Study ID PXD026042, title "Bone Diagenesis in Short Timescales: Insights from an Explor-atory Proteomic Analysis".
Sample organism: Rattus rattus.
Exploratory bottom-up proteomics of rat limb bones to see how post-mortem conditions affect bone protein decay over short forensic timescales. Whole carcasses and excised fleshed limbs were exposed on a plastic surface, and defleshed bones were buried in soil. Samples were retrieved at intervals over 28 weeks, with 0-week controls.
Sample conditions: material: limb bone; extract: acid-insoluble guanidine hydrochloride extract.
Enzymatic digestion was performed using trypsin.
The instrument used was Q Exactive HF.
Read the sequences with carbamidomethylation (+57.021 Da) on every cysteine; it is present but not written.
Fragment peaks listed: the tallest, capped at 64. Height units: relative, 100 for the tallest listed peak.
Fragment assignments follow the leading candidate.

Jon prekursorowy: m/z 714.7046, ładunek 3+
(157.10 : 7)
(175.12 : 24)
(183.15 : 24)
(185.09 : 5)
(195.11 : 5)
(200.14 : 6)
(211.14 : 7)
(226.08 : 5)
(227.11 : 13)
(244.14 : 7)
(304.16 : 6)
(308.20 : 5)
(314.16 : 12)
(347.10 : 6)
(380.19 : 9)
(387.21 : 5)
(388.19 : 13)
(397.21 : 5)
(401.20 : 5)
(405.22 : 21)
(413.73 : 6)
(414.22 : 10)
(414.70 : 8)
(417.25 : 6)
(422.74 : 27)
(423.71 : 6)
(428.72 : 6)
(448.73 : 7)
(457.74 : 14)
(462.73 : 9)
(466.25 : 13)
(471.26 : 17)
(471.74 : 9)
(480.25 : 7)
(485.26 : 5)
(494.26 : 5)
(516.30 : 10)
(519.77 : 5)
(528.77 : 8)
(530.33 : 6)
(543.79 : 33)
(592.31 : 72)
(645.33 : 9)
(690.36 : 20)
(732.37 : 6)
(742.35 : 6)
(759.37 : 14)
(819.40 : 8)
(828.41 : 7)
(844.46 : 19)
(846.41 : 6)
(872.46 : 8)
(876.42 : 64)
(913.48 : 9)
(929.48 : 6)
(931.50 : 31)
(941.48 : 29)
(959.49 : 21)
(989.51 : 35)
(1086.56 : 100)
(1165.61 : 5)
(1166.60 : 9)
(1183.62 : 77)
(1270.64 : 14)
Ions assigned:
y1+: 175.12
y2+: 304.16
y3+: 417.25
y4+: 530.33
y5+: 690.36
y6+: 819.40
y7+: 876.42
y8+: 989.51
y9+: 1086.56
y9++: 543.79
y10+: 1183.62
y10++: 592.31
y11+: 1270.64
b2+: 244.14
b4+: 388.19
b6+: 645.33
b7+: 759.37
b7++: 380.19
b8+: 872.46
b9+: 959.49
b9++: 480.25
b10++: 528.77
y6-H2O++: 401.20
y10-H2O+: 1165.61
b2-NH3+: 227.11
b6-H2O++: 314.16
b7-NH3+: 742.35
b9-H2O+: 941.48
b9-NH3++: 471.74
b10-H2O++: 519.77
a8+: 844.46
a9+: 931.50
internal SP-CO: 157.10
internal PL-CO: 183.15
internal SP: 185.09
internal PP: 195.11
internal PL: 211.14
internal PPL: 308.20
internal GEC: 347.10
internal CLL: 387.21
internal PLGE: 397.21
internal PPLGE: 494.26
ID: SRGSKENLSPPLGECLLER
Chance of being right: 0.99
Close rivals: nothing close
PTMs: only the fixed ones
Error: +1.0 ppm
Matched intensity: 78%
Bond coverage: 15 of 18
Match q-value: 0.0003
Neutral mass: 2141.092 Da
Order taken from the database: S1-R2, G3-S4, K5-E6